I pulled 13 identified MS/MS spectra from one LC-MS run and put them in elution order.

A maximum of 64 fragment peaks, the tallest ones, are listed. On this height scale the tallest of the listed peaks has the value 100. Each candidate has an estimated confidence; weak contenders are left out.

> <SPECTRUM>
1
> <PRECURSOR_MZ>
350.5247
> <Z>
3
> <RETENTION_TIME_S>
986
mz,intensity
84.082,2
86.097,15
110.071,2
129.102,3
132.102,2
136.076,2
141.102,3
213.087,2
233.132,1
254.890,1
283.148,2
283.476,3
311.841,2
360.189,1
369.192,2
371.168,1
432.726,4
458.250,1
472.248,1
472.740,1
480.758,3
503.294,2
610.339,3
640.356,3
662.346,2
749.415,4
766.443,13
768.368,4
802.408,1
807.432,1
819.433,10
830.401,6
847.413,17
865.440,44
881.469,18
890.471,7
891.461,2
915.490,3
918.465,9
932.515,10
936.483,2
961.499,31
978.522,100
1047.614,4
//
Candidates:
#1 APDRHRGQI (very high)
Mods: none
Chemical formula: C43H72N18O13
Precursor error: -0.3 ppm
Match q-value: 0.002
Source protein: Ras-related protein Rab-34, isoform NARR (RAB34, P0DI83)
Species: Homo sapiens
Annotated peaks:
86.097 → immonium L/I
110.071 → immonium H
132.102 → y1
141.102 → a2
213.087 → internal PD
432.726 → y7-NH3^2
480.758 → y8-H2O^2
610.339 → y5
662.346 → internal PDRHR
749.415 → y6-NH3
766.443 → y6
881.469 → y7
890.471 → a8
918.465 → b8
961.499 → y8-NH3
978.522 → y8

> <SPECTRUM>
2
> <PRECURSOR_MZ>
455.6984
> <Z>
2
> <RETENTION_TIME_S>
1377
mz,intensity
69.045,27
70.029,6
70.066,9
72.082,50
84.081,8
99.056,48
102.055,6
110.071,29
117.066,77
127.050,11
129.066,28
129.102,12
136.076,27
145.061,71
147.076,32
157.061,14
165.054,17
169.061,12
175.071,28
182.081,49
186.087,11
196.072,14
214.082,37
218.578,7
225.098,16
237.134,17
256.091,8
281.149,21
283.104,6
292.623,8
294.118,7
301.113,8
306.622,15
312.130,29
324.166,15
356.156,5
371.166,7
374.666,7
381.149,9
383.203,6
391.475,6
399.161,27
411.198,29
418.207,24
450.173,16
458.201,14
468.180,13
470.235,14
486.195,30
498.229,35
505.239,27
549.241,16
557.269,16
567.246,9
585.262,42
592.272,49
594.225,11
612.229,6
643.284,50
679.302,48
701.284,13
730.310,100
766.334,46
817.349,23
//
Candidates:
#1 GSSSSSHVY (very high)
Mods: none
Chemical formula: C37H55N11O16
Precursor error: -0.6 ppm
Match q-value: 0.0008
Source protein: Polycystin-1-like protein 1 (PKD1L1, Q8TDX9)
Species: Homo sapiens
Annotated peaks:
72.082 → immonium V
110.071 → immonium H
117.066 → a2
127.050 → b2-H2O
136.076 → immonium Y
145.061 → b2
147.076 → internal SS-CO
157.061 → internal SS-H2O
175.071 → internal SS
182.081 → y1
214.082 → b3-H2O
225.098 → internal SH
237.134 → internal HV
281.149 → y2
294.118 → internal SSH-H2O
301.113 → b4-H2O
306.622 → b7-H2O^2
312.130 → internal SSH
324.166 → internal SHV
356.156 → b8-H2O^2
374.666 → y7-H2O^2
399.161 → internal SSSH
411.198 → internal SSHV
418.207 → y3
505.239 → y4
592.272 → y5
612.229 → b7-H2O
679.302 → y6
766.334 → y7

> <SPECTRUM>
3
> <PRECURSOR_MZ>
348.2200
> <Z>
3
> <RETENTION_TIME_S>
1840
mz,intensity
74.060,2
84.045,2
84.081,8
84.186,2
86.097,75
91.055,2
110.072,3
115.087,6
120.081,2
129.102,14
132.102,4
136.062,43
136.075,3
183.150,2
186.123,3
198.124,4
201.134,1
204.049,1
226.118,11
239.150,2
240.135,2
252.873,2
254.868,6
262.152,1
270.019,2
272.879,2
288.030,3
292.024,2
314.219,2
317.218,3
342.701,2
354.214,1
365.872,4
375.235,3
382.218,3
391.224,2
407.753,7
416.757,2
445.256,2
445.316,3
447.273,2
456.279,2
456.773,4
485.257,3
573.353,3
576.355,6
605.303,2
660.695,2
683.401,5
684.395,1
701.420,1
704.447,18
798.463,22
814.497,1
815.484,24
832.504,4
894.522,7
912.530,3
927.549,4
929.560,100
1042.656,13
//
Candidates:
#1 LPQKMKGKL (very high)
Mods: none
Chemical formula: C47H87N13O11S
Precursor error: +1.2 ppm
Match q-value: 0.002
Source protein: Helicase-like transcription factor (HLTF, Q14527)
Species: Homo sapiens
Annotated peaks:
84.045 → immonium Q-NH3
84.081 → immonium K-NH3
86.097 → immonium L/I
132.102 → y1
183.150 → a2
186.123 → internal KG
198.124 → internal PQ-CO
226.118 → internal PQ
314.219 → internal KGK
317.218 → y3
354.214 → internal PQK
416.757 → y7^2
445.256 → internal KMKG
445.316 → y4
447.273 → b8-H2O^2
456.279 → b8^2
456.773 → y8-NH3^2
485.257 → internal PQKM
576.355 → y5
704.447 → y6
815.484 → y7-NH3
832.504 → y7
894.522 → b8-NH3
912.530 → y8-NH3
929.560 → y8

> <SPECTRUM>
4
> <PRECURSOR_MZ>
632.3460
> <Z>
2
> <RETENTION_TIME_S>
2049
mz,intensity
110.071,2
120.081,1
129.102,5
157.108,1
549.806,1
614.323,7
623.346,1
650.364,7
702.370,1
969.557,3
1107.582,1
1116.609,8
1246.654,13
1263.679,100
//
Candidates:
#1 RQITDKAREF (high)
Mods: none
Chemical formula: C54H90N18O17
Precursor error: +3.4 ppm
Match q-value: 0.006
Source protein: Splicing factor 3B subunit 1 (SF3B1, O75533)
Species: Homo sapiens
Annotated peaks:
120.081 → immonium F
549.806 → b9^2
614.323 → b5
623.346 → precursor-H2O^2
650.364 → y5
969.557 → b8
1107.582 → y9
1263.679 → precursor

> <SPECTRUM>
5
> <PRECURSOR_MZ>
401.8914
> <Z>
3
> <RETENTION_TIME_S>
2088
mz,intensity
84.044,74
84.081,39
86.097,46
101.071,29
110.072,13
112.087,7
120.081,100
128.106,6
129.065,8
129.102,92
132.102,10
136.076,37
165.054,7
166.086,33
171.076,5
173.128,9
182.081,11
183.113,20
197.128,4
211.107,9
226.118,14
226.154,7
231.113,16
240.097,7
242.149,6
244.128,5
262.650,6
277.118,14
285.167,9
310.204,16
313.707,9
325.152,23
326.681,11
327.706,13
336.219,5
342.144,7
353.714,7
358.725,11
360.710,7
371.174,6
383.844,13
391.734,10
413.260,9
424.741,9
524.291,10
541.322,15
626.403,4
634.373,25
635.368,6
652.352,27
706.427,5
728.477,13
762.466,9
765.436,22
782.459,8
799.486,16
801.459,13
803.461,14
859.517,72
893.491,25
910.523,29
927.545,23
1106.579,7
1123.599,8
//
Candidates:
#1 RQKQLQQQF (very high)
Mods: none
Chemical formula: C52H86N18O15
Precursor error: +0.3 ppm
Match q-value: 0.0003
Source protein: DNA repair protein RAD52 homolog (RAD52, P43351)
Species: Homo sapiens
Annotated peaks:
84.044 → immonium Q-NH3
84.081 → immonium K-NH3
86.097 → immonium L/I
101.071 → immonium Q
112.087 → immonium R-NH3
120.081 → immonium F
166.086 → y1
262.650 → b4-NH3^2
277.118 → y2-NH3
285.167 → b2
327.706 → b5^2
391.734 → b6^2
413.260 → b3
524.291 → y8^2
541.322 → b4
765.436 → b6-NH3
782.459 → b6
893.491 → b7-NH3
910.523 → b7

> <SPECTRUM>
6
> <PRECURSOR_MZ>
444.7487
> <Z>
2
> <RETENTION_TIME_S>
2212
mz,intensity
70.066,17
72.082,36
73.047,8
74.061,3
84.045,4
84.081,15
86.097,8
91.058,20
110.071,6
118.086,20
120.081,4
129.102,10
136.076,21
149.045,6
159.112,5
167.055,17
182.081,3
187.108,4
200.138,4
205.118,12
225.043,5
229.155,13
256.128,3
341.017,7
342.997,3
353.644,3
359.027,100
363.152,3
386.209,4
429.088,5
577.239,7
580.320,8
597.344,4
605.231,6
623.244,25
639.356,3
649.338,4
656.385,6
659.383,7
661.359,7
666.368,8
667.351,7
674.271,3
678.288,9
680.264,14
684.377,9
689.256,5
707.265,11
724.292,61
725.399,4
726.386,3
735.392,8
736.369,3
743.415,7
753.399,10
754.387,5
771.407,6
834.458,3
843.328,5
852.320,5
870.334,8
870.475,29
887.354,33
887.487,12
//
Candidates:
#1 QVRVGGSSV (very high)
Mods: none
Chemical formula: C36H65N13O13
Precursor error: +0.4 ppm
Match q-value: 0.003
Source protein: Catenin delta-1 (CTNND1, O60716)
Species: Homo sapiens
Annotated peaks:
72.082 → immonium V
84.045 → immonium Q-NH3
118.086 → y1
187.108 → y2-H2O
200.138 → a2
205.118 → y2
386.209 → b8^2
580.320 → b6-NH3
597.344 → b6
656.385 → a7
661.359 → y7
666.368 → b7-H2O
667.351 → b7-NH3
684.377 → b7
743.415 → a8
753.399 → b8-H2O
754.387 → b8-NH3
771.407 → b8

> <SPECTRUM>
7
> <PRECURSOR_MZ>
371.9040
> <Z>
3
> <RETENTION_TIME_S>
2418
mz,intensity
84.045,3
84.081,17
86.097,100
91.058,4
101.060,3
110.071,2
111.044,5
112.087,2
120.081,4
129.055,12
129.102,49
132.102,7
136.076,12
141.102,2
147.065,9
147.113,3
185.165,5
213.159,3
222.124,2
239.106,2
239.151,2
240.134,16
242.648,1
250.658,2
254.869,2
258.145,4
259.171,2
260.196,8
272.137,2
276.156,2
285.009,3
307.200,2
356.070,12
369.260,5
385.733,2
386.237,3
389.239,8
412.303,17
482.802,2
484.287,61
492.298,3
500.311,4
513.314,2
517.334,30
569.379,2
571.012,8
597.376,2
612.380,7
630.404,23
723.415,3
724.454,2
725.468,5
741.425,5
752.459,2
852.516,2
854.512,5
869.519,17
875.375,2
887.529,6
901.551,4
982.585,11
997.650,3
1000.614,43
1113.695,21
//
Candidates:
#1 IVRDIKEKL (very high)
Mods: none
Chemical formula: C50H92N14O14
Precursor error: -1.4 ppm
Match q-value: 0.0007
Annotated peaks:
84.045 → immonium E-H2O
84.081 → immonium K-NH3
86.097 → immonium L/I
112.087 → immonium R-NH3
132.102 → y1
185.165 → a2
213.159 → b2
240.134 → internal KE-H2O
242.648 → b4^2
250.658 → y4-NH3^2
258.145 → internal KE
259.171 → y4^2
260.196 → y2
272.137 → internal RD
307.200 → y5-NH3^2
369.260 → b3
386.237 → internal KEK
389.239 → y3
482.802 → b8-H2O^2
484.287 → b4
492.298 → y8-NH3^2
500.311 → y4-NH3
513.314 → internal RDIK
517.334 → y4
569.379 → a5
597.376 → b5
725.468 → b6
854.512 → b7
901.551 → y7
1000.614 → y8
1113.695 → precursor

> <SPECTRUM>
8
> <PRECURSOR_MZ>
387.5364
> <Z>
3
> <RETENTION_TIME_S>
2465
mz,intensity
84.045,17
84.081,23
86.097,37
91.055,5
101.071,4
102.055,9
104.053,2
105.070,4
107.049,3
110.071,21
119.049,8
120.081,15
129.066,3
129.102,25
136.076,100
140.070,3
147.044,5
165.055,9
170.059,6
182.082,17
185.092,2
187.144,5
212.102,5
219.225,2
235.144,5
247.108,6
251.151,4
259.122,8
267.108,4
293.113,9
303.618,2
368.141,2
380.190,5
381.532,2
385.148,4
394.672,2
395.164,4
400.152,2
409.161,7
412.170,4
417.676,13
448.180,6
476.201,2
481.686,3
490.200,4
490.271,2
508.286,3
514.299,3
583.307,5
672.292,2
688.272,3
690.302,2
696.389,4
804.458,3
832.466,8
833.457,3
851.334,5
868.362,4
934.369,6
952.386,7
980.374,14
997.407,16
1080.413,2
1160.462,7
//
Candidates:
#1 QTIKEIHEY (high)
Mods: none
Chemical formula: C52H81N13O17
Precursor error: +0.0 ppm
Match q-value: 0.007
Source protein: Ubiquitin carboxyl-terminal hydrolase 32 (USP32, Q8NFA0)
Species: Homo sapiens
Annotated peaks:
84.045 → immonium E-H2O
84.081 → immonium K-NH3
86.097 → immonium L/I
101.071 → a1
102.055 → immonium E
110.071 → immonium H
136.076 → immonium Y
182.082 → y1
212.102 → b2-H2O
251.151 → internal IH
267.108 → internal HE
293.113 → y2-H2O
380.190 → internal EIH
381.532 → precursor-H2O^3
448.180 → y3
490.271 → b8^2
508.286 → internal KEIH
583.307 → b5-NH3
672.292 → y5-H2O
690.302 → y5
696.389 → b6-NH3
832.466 → b7-H2O
833.457 → b7-NH3

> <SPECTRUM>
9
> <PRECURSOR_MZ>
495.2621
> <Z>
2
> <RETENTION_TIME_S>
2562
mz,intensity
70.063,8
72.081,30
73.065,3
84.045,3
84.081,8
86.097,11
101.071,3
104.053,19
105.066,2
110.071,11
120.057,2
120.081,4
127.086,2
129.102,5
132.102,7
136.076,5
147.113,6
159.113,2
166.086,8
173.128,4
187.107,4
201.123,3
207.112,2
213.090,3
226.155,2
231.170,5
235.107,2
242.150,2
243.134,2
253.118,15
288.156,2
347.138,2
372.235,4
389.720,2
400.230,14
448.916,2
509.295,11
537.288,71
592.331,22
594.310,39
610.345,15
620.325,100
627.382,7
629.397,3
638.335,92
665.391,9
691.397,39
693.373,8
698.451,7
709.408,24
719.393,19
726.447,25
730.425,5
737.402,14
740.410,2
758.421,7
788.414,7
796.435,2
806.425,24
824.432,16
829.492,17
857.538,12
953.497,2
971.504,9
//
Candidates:
#1 RGSVHTVSF (very high)
Mods: none
Chemical formula: C43H68N14O13
Precursor error: +0.6 ppm
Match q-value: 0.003
Source protein: Serine/threonine-protein kinase D3 (PRKD3, O94806)
Species: Homo sapiens
Annotated peaks:
72.081 → immonium V
110.071 → immonium H
120.081 → immonium F
159.113 → internal SV-CO
166.086 → y1
173.128 → internal TV-CO
187.107 → internal SV
201.123 → internal TV
235.107 → y2-H2O
253.118 → y2
288.156 → internal TVS
372.235 → a4
400.230 → b4
509.295 → a5
537.288 → b5
620.325 → b6-H2O
638.335 → b6
709.408 → a7
719.393 → b7-H2O
737.402 → b7
806.425 → b8-H2O
824.432 → b8

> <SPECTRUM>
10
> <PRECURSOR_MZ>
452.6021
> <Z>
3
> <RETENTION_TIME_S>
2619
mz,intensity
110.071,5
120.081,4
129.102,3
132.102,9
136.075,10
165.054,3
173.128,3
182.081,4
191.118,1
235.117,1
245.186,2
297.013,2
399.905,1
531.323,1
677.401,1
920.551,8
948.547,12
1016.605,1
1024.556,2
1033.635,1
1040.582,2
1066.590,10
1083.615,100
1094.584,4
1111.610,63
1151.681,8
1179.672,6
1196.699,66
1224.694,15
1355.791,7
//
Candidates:
#1 RPQRPKNAYIL (high)
Mods: none
Chemical formula: C61H102N20O15
Precursor error: +0.8 ppm
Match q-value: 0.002
Source protein: WD repeat-containing protein 46 (WDR46, O15213)
Species: Homo sapiens
Annotated peaks:
132.102 → y1
136.075 → immonium Y
245.186 → y2
920.551 → a8
948.547 → b8
1083.615 → a9
1094.584 → b9-NH3
1111.610 → b9
1196.699 → a10
1224.694 → b10
1355.791 → precursor

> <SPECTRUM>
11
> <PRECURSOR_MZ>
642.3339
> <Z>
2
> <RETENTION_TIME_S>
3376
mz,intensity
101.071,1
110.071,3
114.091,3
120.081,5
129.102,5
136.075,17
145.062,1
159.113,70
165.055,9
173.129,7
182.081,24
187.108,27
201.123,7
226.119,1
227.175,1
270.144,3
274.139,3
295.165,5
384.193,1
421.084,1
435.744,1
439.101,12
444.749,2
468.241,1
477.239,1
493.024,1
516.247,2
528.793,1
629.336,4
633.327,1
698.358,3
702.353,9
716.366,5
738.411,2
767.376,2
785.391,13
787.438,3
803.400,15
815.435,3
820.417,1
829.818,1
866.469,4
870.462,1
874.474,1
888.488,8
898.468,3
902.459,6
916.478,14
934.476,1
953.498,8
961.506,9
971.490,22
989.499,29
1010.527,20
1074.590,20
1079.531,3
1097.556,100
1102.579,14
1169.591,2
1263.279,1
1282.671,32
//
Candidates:
#1 SVSGSQRISSIY (very high)
Mods: none
Chemical formula: C54H90N16O20
Precursor error: +1.2 ppm
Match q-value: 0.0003
Source protein: Structural maintenance of chromosomes protein 1A (SMC1A, Q14683)
Species: Homo sapiens
Annotated peaks:
101.071 → immonium Q
136.075 → immonium Y
145.062 → internal SG
159.113 → a2
173.129 → internal IS-CO
182.081 → y1
187.108 → b2
201.123 → internal IS
274.139 → b3
295.165 → y2
633.327 → precursor-H2O^2
702.353 → b7
738.411 → y6
787.438 → a8
815.435 → b8
866.469 → y7
874.474 → a9
902.459 → b9
953.498 → y8
961.506 → a10
971.490 → b10-H2O
989.499 → b10
1010.527 → y9
1074.590 → a11
1079.531 → y10-H2O
1097.556 → y10
1102.579 → b11

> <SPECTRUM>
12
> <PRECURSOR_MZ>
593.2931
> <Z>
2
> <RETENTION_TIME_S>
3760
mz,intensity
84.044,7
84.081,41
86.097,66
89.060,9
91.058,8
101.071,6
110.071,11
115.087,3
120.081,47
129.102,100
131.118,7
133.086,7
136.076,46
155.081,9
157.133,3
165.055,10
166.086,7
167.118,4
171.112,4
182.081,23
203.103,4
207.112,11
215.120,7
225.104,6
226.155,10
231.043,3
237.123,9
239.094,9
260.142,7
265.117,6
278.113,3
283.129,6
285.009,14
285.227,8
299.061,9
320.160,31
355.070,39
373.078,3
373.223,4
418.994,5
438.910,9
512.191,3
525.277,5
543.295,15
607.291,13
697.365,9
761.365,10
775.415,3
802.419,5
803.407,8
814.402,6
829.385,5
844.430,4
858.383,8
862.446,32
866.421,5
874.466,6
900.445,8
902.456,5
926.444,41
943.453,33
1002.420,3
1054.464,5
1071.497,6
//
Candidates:
#1 KMPKFSM[Oxidation]PGF (high)
Mods: oxidation on M7
Chemical formula: C55H84N12O13S2
Precursor error: -0.5 ppm
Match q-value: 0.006
Source protein: Neuroblast differentiation-associated protein AHNAK (AHNAK, Q09666)
Species: Homo sapiens
Annotated peaks:
84.081 → immonium K-NH3
120.081 → immonium F
166.086 → y1
260.142 → b2
320.160 → y3
829.385 → y7
862.446 → y8-CH4SO
866.421 → b7
926.444 → y8

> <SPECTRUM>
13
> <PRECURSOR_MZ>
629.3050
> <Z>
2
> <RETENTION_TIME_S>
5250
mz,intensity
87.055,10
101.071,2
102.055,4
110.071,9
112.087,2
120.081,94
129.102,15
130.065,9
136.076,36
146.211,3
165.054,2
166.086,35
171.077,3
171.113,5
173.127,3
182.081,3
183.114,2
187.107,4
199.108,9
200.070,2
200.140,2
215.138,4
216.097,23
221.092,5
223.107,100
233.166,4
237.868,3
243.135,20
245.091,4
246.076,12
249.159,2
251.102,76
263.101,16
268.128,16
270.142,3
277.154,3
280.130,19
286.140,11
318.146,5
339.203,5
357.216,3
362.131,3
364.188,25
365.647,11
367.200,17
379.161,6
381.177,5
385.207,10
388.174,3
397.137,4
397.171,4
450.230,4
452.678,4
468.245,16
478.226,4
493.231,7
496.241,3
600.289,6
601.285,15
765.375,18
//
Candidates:
#1 SYLEPTSVTNF (very high)
Mods: none
Chemical formula: C57H84N12O20
Precursor error: +2.4 ppm
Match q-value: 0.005
Source protein: Protein TASOR (TASOR, Q9UK61)
Species: Homo sapiens
Annotated peaks:
87.055 → immonium N
102.055 → immonium E
120.081 → immonium F
136.076 → immonium Y
166.086 → y1
171.113 → internal PT-CO
187.107 → internal SV
199.108 → internal PT
215.138 → internal LE-CO
216.097 → internal TN
223.107 → a2
243.135 → internal LE
249.159 → internal YL-CO
251.102 → b2
263.101 → y2-NH3
268.128 → internal PTS-H2O
277.154 → internal YL
280.130 → y2
286.140 → internal PTS
364.188 → b3
381.177 → y3
385.207 → internal PTSV
493.231 → b4
765.375 → y7

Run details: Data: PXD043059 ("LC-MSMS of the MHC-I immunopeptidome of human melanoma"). Source species: Homo sapiens. Sample conditions: extract: MHC class I immunoprecipitated peptides. No protease was added before measurement. Measured on orbitrap.